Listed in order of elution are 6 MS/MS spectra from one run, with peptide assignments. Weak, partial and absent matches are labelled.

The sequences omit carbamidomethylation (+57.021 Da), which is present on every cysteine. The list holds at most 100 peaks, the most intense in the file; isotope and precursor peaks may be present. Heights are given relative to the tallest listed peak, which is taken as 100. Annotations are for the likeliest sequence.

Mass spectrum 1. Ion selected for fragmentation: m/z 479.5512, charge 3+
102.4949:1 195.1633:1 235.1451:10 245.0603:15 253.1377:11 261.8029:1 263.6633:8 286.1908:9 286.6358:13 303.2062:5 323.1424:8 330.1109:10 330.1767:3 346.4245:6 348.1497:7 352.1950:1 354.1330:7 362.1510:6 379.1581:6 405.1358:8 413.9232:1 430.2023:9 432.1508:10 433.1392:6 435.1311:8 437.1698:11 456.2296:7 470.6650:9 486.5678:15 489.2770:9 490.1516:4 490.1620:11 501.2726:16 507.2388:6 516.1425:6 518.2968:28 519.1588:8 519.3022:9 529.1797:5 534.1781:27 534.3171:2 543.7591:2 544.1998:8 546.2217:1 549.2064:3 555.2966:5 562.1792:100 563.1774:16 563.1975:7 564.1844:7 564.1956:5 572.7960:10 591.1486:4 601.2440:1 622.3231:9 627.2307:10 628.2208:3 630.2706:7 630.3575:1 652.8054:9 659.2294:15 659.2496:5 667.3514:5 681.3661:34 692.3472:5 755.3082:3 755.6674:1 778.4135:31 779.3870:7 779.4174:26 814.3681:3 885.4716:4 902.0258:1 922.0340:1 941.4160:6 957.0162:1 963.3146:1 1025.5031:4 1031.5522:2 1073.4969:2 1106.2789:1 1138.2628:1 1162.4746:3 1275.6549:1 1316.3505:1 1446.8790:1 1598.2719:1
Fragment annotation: 518.30 [y4], 681.37 [y5], 778.41 [y6], 245.06 [b2], 433.14 [b4], 562.18 [b5], 659.23 [b6], 286.19 [y2-NH3], 501.27 [y4-NH3], 379.16 [int. YSQ], 519.30 [y4 iso1], 563.18 [b5 iso1], 564.18 [b5 iso2], 779.42 [y6 iso1]
Best candidate: M(+15.99)D(-18.01)STEPPYSQKR
Probability: 70%
Other candidates: M(+15.99)DST(-18.01)EPPYSQKR (prob. 10%); M(+15.99)DSTE(-18.01)PPYSQKR (prob. 5%)
Protein's organism: Mus musculus

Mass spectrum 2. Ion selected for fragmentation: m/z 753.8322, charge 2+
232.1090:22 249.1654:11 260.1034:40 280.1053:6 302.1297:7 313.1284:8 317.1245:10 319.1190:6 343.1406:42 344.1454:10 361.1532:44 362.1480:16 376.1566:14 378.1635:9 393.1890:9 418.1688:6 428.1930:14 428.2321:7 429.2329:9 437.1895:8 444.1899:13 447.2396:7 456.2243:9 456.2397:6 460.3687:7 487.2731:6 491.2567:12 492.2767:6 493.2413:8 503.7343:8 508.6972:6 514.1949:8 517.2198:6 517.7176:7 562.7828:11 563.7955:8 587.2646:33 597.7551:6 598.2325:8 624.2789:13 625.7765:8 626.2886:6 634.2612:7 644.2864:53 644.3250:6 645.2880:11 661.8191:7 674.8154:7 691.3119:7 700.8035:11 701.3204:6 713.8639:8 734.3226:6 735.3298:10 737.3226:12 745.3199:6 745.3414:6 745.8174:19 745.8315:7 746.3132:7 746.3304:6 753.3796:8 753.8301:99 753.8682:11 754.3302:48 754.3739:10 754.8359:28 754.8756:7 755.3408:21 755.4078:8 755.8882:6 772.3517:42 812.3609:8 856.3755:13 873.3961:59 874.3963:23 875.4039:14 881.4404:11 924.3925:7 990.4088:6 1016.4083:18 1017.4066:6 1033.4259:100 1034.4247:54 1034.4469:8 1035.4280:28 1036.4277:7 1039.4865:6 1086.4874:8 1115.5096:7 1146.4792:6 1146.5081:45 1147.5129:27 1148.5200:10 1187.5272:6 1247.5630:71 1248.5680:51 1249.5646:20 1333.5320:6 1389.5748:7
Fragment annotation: 393.19 [y2], 587.26 [y4], 644.29 [y5], 772.35 [y6], 873.40 [y7], 1033.43 [y8], 517.22 [y8^2+], 1146.51 [y9], 1247.56 [y10], 624.28 [y10^2+], 260.10 [b2], 361.15 [b3], 634.26 [b5], 735.33 [b6], 376.16 [y2-NH3], 378.16 [y6-NH3^2+], 856.38 [y7-NH3], 428.19 [y7-H2O^2+], 1016.41 [y8-NH3], 508.70 [y8-NH3^2+], 343.14 [b3-H2O], 456.22 [b4-H2O], 232.11 [a2], 745.32 [prec-NH3^2+], 753.83 [prec^2+], 344.15 [b3-H2O iso1], 517.72 [y8^2+ iso1], 645.29 [y5 iso1], 754.33 [prec^2+ iso1], 754.84 [prec^2+ iso2], 755.34 [prec^2+ iso3], 874.40 [y7 iso1], 875.40 [y7 iso2], 1017.41 [y8-NH3 iso1], 1034.42 [y8 iso1], 1035.43 [y8 iso2], 1036.43 [y8 iso3], 1147.51 [y9 iso1], 1148.52 [y9 iso2], 1248.57 [y10 iso1], 1249.56 [y10 iso2]
Best candidate: CVTLCTQGGHW(+31.99)R
Probability: 85%
Other candidates: none in contention
Modified residues: dioxidation on W11
Monoisotopic mass: 1505.6504 Da
Precursor error: -0.3 ppm
Bonds covered: 8 of 11
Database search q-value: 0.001
Protein's organism: Mus musculus
Stretches of unproven order: C1-V2, G9-H10, W11-R12

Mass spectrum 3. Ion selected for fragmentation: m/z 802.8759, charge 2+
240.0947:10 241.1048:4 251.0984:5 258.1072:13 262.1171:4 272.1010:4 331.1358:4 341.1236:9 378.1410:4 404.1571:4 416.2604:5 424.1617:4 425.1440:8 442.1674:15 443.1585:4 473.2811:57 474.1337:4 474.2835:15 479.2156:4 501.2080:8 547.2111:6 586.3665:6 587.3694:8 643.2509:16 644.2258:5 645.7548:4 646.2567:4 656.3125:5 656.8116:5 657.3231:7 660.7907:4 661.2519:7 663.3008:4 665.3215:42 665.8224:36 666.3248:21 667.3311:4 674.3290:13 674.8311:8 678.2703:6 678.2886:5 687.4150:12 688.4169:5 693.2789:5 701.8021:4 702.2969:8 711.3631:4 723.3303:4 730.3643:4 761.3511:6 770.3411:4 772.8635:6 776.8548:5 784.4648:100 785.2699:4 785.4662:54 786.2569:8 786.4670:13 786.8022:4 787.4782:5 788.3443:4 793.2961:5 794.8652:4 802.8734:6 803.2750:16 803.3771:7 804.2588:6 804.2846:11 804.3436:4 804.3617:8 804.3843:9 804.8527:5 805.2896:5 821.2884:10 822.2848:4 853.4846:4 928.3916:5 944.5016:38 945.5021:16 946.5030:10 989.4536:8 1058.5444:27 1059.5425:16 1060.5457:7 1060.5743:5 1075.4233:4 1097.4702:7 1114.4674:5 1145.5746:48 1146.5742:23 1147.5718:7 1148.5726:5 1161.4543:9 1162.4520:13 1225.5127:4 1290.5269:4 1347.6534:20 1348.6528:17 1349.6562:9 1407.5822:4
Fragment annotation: 416.26 [y3], 473.28 [y4], 586.37 [y5], 687.42 [y6], 784.46 [y7], 944.50 [y8], 1058.54 [y9], 1145.57 [y10], 1347.65 [y11], 674.33 [y11^2+], 258.11 [b2], 547.21 [b4], 661.25 [b5], 821.29 [b6], 665.32 [y11-H2O^2+], 240.09 [b2-H2O], 442.17 [b3-H2O], 443.16 [b3-NH3], 643.25 [b5-H2O], 644.23 [b5-NH3], 1114.47 [b9-H2O], 793.30 [a6], 802.87 [prec^2+], 404.16 [int. W(+15.99)SN], 474.28 [y4 iso1], 665.82 [y11-H2O^2+ iso1], 666.32 [y11-H2O^2+ iso2], 674.83 [y11^2+ iso1], 688.42 [y6 iso1], 785.47 [y7 iso1], 786.47 [y7 iso2], 803.38 [prec^2+ iso1], 822.28 [b6 iso1], 945.50 [y8 iso1], 946.50 [y8 iso2], 1059.54 [y9 iso1], 1060.55 [y9 iso2], 1146.57 [y10 iso1], 1147.57 [y10 iso2], 1148.57 [y10 iso3], 1348.65 [y11 iso1], 1349.66 [y11 iso2]
Best candidate: EQW(+15.99)SNCPTIGQIR
Probability: 90%
Other candidates: none in contention
Modified residues: oxidation on W3
Monoisotopic mass: 1603.7413 Da
Precursor error: -2.5 ppm
Bonds covered: 9 of 12
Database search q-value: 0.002
Protein's organism: Mus musculus
Stretches of unproven order: E1-Q2, Q11-R13

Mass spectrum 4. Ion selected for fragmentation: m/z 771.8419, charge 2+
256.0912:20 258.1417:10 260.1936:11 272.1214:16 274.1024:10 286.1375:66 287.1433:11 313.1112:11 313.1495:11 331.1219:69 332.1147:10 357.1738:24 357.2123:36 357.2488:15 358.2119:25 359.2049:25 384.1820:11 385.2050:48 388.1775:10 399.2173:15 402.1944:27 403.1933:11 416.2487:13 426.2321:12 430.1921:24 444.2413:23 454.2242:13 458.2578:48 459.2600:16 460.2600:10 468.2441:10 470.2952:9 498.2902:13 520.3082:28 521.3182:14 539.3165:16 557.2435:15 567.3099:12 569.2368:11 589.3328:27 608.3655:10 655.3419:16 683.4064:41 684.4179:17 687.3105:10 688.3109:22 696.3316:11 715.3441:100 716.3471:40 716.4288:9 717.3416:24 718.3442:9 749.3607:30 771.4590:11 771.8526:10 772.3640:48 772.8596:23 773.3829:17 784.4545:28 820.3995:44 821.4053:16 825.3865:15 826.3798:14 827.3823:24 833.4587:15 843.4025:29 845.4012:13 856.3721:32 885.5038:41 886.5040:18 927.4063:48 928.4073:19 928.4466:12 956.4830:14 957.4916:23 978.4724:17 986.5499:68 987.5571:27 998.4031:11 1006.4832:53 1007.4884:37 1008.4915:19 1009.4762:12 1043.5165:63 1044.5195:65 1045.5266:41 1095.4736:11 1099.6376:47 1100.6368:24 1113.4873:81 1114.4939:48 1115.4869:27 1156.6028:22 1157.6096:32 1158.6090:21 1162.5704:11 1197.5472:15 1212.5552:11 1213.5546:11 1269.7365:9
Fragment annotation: 260.19 [y2], 696.33 [y5], 856.37 [y6], 927.41 [y7], 1113.49 [y8], 557.24 [y8^2+], 1212.56 [y9], 274.10 [b3], 331.12 [b4], 430.19 [b5], 687.31 [b7], 256.09 [b3-H2O], 313.11 [b4-H2O], 402.19 [a5], 928.41 [y7 iso1], 1114.49 [y8 iso1], 1213.55 [y9 iso1]
Best candidate: DSAGVWACCP(+15.99)YLK
Probability: 70%
Other candidates: none in contention

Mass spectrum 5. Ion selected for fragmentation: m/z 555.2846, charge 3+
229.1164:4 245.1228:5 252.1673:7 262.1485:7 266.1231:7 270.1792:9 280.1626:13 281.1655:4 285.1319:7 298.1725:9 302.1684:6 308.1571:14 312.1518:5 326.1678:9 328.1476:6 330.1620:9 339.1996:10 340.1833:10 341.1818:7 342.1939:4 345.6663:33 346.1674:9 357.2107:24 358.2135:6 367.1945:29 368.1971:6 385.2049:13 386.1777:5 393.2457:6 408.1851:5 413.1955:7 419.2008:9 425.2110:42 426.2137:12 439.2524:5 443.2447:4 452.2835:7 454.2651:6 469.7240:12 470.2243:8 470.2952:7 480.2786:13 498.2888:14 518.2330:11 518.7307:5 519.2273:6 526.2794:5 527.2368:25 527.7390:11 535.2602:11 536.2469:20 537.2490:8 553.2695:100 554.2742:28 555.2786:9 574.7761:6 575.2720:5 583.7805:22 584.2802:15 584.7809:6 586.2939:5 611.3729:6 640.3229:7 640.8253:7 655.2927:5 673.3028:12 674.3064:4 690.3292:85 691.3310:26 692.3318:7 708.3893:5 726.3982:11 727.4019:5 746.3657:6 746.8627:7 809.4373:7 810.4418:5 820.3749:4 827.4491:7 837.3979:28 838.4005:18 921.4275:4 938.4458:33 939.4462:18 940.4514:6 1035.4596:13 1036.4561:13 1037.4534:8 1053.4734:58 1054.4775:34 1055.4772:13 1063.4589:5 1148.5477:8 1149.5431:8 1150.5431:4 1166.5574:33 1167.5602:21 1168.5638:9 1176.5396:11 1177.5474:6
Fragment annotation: 262.15 [y2], 425.21 [y3], 553.27 [y4], 690.33 [y5], 345.67 [y5^2+], 837.40 [y6], 419.20 [y6^2+], 938.45 [y7], 469.72 [y7^2+], 1053.47 [y8], 527.24 [y8^2+], 1166.56 [y9], 583.78 [y9^2+], 640.32 [y10^2+], 302.17 [b3], 385.20 [b4], 498.29 [b5], 611.37 [b6], 726.40 [b7], 827.45 [b8], 245.12 [y2-NH3], 408.19 [y3-NH3], 535.26 [y4-H2O], 536.25 [y4-NH3], 673.30 [y5-NH3], 820.37 [y6-NH3], 921.43 [y7-NH3], 1035.46 [y8-H2O], 518.23 [y8-H2O^2+], 1148.55 [y9-H2O], 574.78 [y9-H2O^2+], 367.19 [b4-H2O], 480.28 [b5-H2O], 708.39 [b7-H2O], 809.44 [b8-H2O], 357.21 [a4], 470.30 [a5], 229.12 [int. ID], 266.12 [int. HQ], 280.16 [int. ITT(-18.01)-H2O], 285.13 [int. FH], 298.17 [int. ITT(-18.01)], 312.15 [int. IDT-H2O], 330.16 [int. IDT], 386.18 [int. TFH], 443.24 [int. IIDT], 281.17 [int. ITT(-18.01)-H2O iso1], 346.17 [y5^2+ iso1], 358.21 [a4 iso1], 368.20 [b4-H2O iso1], 426.21 [y3 iso1], 470.22 [y7^2+ iso1], 518.73 [y8-H2O^2+ iso1], 519.23 [y8-H2O^2+ iso2], 527.74 [y8^2+ iso1], 537.25 [y4-NH3 iso1], 554.27 [y4 iso1], 555.28 [y4 iso2], 584.28 [y9^2+ iso1], 584.78 [y9^2+ iso2], 640.83 [y10^2+ iso1], 674.31 [y5-NH3 iso1], 691.33 [y5 iso1], 692.33 [y5 iso2], 727.40 [b7 iso1], 810.44 [b8-H2O iso1], 838.40 [y6 iso1], 939.45 [y7 iso1], 940.45 [y7 iso2], 1036.46 [y8-H2O iso1], 1037.45 [y8-H2O iso2], 1054.48 [y8 iso1], 1055.48 [y8 iso2], 1149.54 [y9-H2O iso1], 1150.54 [y9-H2O iso2], 1167.56 [y9 iso1], 1168.56 [y9 iso2]
Best candidate: SITT(-18.01)IIDTFHQYSR
Probability: 70%
Other candidates: SIT(-18.01)TIIDTFHQYSR (prob. 15%); S(-18.01)ITTIIDTFHQYSR (prob. 5%)
Protein's organism: Mus musculus

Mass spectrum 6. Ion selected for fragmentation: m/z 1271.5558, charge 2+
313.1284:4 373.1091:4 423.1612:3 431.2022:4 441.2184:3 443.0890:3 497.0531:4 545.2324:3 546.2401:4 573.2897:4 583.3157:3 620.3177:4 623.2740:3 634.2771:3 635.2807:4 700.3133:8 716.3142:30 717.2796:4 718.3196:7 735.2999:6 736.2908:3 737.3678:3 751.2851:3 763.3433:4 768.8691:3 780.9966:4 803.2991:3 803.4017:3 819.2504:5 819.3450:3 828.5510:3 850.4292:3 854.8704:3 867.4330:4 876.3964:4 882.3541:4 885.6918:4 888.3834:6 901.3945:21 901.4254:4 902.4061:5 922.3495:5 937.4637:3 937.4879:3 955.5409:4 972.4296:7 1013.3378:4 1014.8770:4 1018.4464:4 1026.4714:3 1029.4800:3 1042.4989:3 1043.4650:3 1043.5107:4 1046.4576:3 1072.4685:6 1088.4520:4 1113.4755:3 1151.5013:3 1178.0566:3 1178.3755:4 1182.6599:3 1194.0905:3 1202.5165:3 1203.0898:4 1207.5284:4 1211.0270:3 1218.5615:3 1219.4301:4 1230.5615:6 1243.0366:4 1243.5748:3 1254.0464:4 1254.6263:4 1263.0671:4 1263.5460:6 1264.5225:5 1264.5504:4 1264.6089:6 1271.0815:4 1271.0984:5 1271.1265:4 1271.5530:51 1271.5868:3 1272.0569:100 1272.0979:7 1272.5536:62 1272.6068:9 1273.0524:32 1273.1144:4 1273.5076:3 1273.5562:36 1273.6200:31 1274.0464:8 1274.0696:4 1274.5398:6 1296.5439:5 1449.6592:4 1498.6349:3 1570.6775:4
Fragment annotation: 716.31 [y7], 901.39 [y9], 972.43 [y10], 1043.47 [y11], 545.23 [b5], 1570.68 [b13], 1296.54 [b11-NH3], 1271.55 [prec^2+], 1272.06 [prec^2+ iso1], 1272.55 [prec^2+ iso2], 1273.05 [prec^2+ iso3]
Best candidate: WVDGSSWNFAYWAAGQPCP(+15.99)GGGR
Probability: 40%
Other candidates: none in contention

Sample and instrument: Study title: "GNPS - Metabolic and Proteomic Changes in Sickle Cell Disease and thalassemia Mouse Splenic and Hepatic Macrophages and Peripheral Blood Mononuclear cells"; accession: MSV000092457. The specimen is from Mus musculus. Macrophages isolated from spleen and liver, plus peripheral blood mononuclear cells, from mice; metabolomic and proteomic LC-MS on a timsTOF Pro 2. The sample: material: spleen macrophages; health: beta-thalassemia; genotype: Hbbth3/+ (heterozygous beta1/beta2 globin deletion). Digestion enzyme: trypsin. Acquisition instrument: timsTOF Pro 2.